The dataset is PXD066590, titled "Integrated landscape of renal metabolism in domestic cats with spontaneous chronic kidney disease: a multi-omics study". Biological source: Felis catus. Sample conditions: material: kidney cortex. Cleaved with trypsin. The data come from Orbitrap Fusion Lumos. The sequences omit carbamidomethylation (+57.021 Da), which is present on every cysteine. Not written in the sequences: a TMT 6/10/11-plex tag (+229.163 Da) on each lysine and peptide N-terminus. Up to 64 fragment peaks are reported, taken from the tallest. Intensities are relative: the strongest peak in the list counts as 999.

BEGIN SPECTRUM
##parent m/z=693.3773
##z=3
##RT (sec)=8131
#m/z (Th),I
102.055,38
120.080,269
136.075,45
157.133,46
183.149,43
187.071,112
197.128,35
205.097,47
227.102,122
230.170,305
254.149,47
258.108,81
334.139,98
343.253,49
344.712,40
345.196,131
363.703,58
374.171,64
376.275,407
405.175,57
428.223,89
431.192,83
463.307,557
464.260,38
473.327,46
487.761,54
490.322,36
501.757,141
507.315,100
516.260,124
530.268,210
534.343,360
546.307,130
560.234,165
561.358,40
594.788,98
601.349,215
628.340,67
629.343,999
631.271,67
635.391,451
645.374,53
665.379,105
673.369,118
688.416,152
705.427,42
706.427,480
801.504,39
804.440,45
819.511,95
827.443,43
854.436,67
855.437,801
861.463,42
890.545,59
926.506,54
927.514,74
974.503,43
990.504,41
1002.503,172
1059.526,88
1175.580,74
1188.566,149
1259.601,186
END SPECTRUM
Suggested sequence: N[Deamidated]GNLPEFGEAIATASK
Posterior probability: 98%
Theoretical neutral mass: 2077.1097 Da
Mass error: +0.2 ppm
Matched intensity: 77%
Bond coverage: 13 of 15
Source protein: Talin 1 (TLN1, A0ABI7X3Y4)
Residues: 1433-1448
Protein's organism: Felis catus
Precursor neutral mass: 2077.110 Da
Order taken from the database: G2-N3, P5-E6
Peak identities: 102.055 immonium E, 120.080 immonium F, 187.071 int. GE, 205.097 int. FG, 227.102 int. PE, 230.170 intact tag, 258.108 int. GEA, 334.139 int. EFG, 344.712 y5-H2O²⁺, 345.196 b1, 374.171 int. PEF, 376.275 y1, 405.175 int. FGEA, 431.192 int. PEFG, 463.307 y2, 516.260 b3, 534.343 y3, 560.234 int. PEFGE, 601.349 a4, 629.343 b4, 631.271 int. PEFGEA, 635.391 y4, 688.416 y5-H2O, 706.427 y5, 801.504 y6-H2O, 819.511 y6, 827.443 a6, 855.437 b6, 890.545 y7, 974.503 a7, 1002.503 b7, 1059.526 b8, 1188.566 b9, 1259.601 b10